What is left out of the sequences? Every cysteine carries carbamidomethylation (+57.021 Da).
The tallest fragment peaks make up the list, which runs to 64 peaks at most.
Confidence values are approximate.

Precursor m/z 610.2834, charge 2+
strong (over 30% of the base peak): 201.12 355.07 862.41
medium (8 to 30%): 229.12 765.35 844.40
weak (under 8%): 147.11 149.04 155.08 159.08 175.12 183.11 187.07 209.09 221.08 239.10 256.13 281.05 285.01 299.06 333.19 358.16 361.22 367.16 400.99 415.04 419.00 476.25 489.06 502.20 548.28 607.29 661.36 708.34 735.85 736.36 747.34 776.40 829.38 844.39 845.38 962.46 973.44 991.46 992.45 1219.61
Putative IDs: {"AGEGEDLSQWK": "90%"}
Modified residues: none
Monoisotopic mass: 1218.5517 Da
Precursor error: +0.5 ppm
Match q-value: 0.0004
Ions assigned:
147.11	y1
333.19	y2
548.28	y4
661.36	y5
776.40	y6
962.46	y8

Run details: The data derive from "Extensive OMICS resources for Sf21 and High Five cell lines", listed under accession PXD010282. The study covers Spodoptera frugiperda and Trichoplusia ni. Sample conditions: strain: High Five; material: cells; extract: tryptic peptides, high pH reversed-phase prefractionated; method: MaxQuant Andromeda peak list, HCD FTMS. Digestion was done with trypsin. Note that fragments of known charge are reported as if singly charged.